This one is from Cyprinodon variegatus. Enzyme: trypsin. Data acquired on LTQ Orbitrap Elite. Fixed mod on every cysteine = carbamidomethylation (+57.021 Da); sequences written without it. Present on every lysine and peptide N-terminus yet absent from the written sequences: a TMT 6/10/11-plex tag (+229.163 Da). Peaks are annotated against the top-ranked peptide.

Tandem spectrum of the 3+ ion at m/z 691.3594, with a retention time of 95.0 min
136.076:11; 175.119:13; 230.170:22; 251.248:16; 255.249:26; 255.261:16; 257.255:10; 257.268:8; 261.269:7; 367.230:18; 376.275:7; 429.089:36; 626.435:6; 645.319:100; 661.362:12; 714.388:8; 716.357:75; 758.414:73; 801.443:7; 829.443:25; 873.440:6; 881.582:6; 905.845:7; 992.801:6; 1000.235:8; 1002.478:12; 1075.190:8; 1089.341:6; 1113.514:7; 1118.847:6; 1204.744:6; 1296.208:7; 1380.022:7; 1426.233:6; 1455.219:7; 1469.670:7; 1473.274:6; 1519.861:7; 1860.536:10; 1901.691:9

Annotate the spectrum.
y1 175.12
y6 661.36
y7 758.41
y8 873.44
y9 1002.48
b1 367.23
b3 645.32
b4 716.36
b5 829.44
y10-17 1113.51
a5 801.44
immonium Y 136.08
intact tag 230.17

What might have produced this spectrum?
HYDAILQEDPTNTAVR, 99%

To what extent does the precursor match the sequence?
The m/z should be 691.3585 in theory, so the error is +1.3 ppm.